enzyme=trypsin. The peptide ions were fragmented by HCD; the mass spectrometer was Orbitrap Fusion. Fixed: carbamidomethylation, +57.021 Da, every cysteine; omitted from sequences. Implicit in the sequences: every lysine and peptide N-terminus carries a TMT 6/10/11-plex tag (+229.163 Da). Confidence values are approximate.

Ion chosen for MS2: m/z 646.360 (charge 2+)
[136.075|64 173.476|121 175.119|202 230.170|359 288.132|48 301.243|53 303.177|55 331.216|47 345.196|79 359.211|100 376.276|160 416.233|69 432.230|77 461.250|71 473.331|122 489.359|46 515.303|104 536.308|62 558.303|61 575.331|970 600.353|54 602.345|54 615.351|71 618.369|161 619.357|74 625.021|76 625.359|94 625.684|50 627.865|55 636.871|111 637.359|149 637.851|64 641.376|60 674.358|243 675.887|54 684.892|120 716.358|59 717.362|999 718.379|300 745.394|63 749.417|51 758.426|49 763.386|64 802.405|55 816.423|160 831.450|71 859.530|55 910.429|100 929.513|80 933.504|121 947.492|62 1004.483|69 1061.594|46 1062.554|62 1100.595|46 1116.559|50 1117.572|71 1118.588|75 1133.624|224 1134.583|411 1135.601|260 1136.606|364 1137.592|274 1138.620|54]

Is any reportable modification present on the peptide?
Modifications to report: none.

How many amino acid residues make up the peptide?
10 residues in total.

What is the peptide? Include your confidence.
ESLDAALSTR (confident)

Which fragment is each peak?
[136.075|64 [?] 173.476|121 [?] 175.119|202 [y1] 230.170|359 [whole tag] 288.132|48 [?] 301.243|53 [?] 303.177|55 [?] 331.216|47 [a1] 345.196|79 [?] 359.211|100 [b1] 376.276|160 [?] 416.233|69 [?] 432.230|77 [?] 461.250|71 [?] 473.331|122 [?] 489.359|46 [?] 515.303|104 [?] 536.308|62 [?] 558.303|61 [?] 575.331|970 [?] 600.353|54 [y6-H2O] 602.345|54 [?] 615.351|71 [?] 618.369|161 [y6] 619.357|74 [?] 625.021|76 [?] 625.359|94 [?] 625.684|50 [?] 627.865|55 [?] 636.871|111 [?] 637.359|149 [precursor-H2O++] 637.851|64 [precursor-NH3++] 641.376|60 [?] 674.358|243 [b4] 675.887|54 [?] 684.892|120 [?] 716.358|59 [y7-NH3] 717.362|999 [?] 718.379|300 [?] 745.394|63 [b5] 749.417|51 [?] 758.426|49 [?] 763.386|64 [?] 802.405|55 [?] 816.423|160 [b6] 831.450|71 [?] 859.530|55 [?] 910.429|100 [?] 929.513|80 [b7] 933.504|121 [y9] 947.492|62 [?] 1004.483|69 [?] 1061.594|46 [?] 1062.554|62 [?] 1100.595|46 [?] 1116.559|50 [?] 1117.572|71 [b9] 1118.588|75 [?] 1133.624|224 [?] 1134.583|411 [?] 1135.601|260 [?] 1136.606|364 [?] 1137.592|274 [?] 1138.620|54 [?]]